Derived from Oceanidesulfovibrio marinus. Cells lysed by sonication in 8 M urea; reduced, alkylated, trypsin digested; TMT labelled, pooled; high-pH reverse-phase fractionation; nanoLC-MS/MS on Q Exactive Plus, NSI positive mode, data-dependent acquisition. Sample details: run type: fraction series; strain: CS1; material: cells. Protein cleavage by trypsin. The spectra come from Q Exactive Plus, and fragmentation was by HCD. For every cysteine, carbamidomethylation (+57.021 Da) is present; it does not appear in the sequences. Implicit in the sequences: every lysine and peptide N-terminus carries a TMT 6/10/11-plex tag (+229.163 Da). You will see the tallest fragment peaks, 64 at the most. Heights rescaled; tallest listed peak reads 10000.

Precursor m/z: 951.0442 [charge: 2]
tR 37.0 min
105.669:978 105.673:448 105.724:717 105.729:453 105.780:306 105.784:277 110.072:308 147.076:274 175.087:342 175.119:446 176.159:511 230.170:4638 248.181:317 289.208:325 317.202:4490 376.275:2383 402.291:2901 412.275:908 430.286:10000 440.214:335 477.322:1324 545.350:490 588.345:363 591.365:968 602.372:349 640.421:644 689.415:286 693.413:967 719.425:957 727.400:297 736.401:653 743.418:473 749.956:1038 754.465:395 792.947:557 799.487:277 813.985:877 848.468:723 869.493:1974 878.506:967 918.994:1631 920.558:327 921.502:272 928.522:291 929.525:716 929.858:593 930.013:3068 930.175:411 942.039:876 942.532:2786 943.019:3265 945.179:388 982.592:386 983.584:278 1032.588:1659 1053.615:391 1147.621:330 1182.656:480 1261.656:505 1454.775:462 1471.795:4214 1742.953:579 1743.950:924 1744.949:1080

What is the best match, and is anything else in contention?
SIPLNDIAEQNTK
Conf.: 99%

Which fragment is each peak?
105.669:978[unassigned] 105.673:448[unassigned] 105.724:717[unassigned] 105.729:453[unassigned] 105.780:306[unassigned] 105.784:277[unassigned] 110.072:308[unassigned] 147.076:274[unassigned] 175.087:342[unassigned] 175.119:446[unassigned] 176.159:511[unassigned] 230.170:4638[cleaved tag] 248.181:317[unassigned] 289.208:325[a(1)] 317.202:4490[b(1)] 376.275:2383[y(1)] 402.291:2901[a(2)] 412.275:908[b(2)-H2O] 430.286:10000[b(2)] 440.214:335[internal-PLND] 477.322:1324[y(2)] 545.350:490[unassigned] 588.345:363[unassigned] 591.365:968[y(3)] 602.372:349[unassigned] 640.421:644[b(4)] 689.415:286[unassigned] 693.413:967[unassigned] 719.425:957[y(4)] 727.400:297[y(11)-H2O++] 736.401:653[y(11)++] 743.418:473[unassigned] 749.956:1038[unassigned] 754.465:395[b(5)] 792.947:557[y(12)++] 799.487:277[unassigned] 813.985:877[unassigned] 848.468:723[y(5)] 869.493:1974[b(6)] 878.506:967[unassigned] 918.994:1631[unassigned] 920.558:327[unassigned] 921.502:272[unassigned] 928.522:291[unassigned] 929.525:716[unassigned] 929.858:593[unassigned] 930.013:3068[unassigned] 930.175:411[unassigned] 942.039:876[prec-H2O++] 942.532:2786[prec-NH3++] 943.019:3265[unassigned] 945.179:388[unassigned] 982.592:386[unassigned] 983.584:278[unassigned] 1032.588:1659[y(7)] 1053.615:391[b(8)] 1147.621:330[y(8)] 1182.656:480[b(9)] 1261.656:505[y(9)] 1454.775:462[y(11)-NH3] 1471.795:4214[y(11)] 1742.953:579[unassigned] 1743.950:924[unassigned] 1744.949:1080[unassigned]

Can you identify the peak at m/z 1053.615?
m/z 1053.615 is identified as b(8), representing the first 8 residues (SIPLNDIA), charge 1+.

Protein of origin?
Glycine betaine/L-proline ABC transporter substrate-binding protein ProX (proX, A0A6P1ZF96), residues 293 to 305.

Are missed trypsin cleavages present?
None.

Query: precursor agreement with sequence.
Taking 951.0408 as the calculated m/z, the error equals +3.5 ppm.